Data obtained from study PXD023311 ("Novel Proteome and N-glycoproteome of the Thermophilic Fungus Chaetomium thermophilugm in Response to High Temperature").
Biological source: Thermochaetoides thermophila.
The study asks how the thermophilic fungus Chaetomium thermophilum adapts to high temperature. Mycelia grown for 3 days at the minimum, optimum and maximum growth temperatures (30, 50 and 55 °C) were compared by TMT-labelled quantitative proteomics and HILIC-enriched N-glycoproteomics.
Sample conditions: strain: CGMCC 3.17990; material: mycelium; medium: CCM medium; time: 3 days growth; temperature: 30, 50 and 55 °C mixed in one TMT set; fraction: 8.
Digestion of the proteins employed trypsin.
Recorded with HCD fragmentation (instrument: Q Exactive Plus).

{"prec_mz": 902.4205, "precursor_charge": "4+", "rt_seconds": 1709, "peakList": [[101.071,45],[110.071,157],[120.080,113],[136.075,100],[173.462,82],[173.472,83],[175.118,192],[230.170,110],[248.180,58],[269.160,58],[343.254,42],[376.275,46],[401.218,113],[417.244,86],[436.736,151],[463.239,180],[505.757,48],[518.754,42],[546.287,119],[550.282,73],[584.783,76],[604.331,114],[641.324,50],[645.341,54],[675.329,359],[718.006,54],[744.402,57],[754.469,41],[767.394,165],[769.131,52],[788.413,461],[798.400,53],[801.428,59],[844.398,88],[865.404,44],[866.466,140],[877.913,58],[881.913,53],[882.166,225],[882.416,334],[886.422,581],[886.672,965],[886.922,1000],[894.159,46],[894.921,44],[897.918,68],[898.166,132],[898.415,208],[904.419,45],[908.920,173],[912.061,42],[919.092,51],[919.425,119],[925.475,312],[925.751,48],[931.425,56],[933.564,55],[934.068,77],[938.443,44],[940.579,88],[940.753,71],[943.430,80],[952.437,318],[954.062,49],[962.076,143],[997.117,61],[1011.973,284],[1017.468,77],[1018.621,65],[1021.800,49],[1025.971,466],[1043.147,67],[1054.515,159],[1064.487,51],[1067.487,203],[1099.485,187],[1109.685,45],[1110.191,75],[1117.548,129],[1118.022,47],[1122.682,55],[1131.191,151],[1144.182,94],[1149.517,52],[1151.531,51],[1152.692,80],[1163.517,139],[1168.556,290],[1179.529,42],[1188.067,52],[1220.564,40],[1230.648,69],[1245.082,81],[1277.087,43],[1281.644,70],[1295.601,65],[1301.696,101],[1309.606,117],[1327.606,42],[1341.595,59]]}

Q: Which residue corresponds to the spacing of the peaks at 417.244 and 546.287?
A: The distance between the peaks is 129.043, which fits the residue mass of glutamate (E), 129.043.

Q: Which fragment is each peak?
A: 175.118 -> y1 +R, 417.244 -> y3 +LE, 546.287 -> y4 +E, 675.329 -> y5 +E, 788.413 -> y6 +L, 925.475 -> y7 +H, 463.239 -> y7(2+), 1054.515 -> y8 +E, 1168.556 -> y9 +N, 584.783 -> y9(2+), 1281.644 -> y10 +L, 641.324 -> y10(2+), 343.254 -> b1 +(tmt)-L, 604.331 -> b3 +C(cam)T, 767.394 -> b4 +Y, 866.466 -> b5 +V, 844.398 -> b12(2+), 908.920 -> b13(2+) +E, 952.437 -> b14(2+) +S, 1025.971 -> b15(2+) +F, 1099.485 -> b16(2+) +M(ox), 1163.517 -> b17(2+) +Q, 1277.087 -> b19(2+) +LN, 1341.595 -> b20(2+) +E, 518.754 -> y8-H2O(2+), 1151.531 -> y9-NH3, 886.922 -> y14-H2O(2+), 943.430 -> b14-H2O(2+), 886.422 -> precursor-CH4SO(4+), 897.918 -> precursor-H2O(4+), 898.166 -> precursor-NH3(4+), 101.071 -> Q immonium, 110.071 -> H immonium, 120.080 -> F immonium, 136.075 -> Y immonium, 230.170 -> cleaved tag, 886.672 -> precursor-CH4SO(4+) iso1, 898.415 -> precursor-NH3(4+) iso1

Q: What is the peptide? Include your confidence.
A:
1. (tmt)-LC(cam)TYVSGQYDRDESFM(ox)QLNEHLEELER (confident)

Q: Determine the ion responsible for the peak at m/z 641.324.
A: Peak m/z 641.324 -> y10(2+): the last 10 residues (LNEHLEELER), charge 2+.

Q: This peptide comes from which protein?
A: Glucose-6-phosphate 1-dehydrogenase (CTHT_0057650, G0SCL4, Chaetomium thermophilum), residues 90 to 116.

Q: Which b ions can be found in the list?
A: b1, b3, b4, b5, b12, b13, b14, b15, b16, b17, b19 and b20.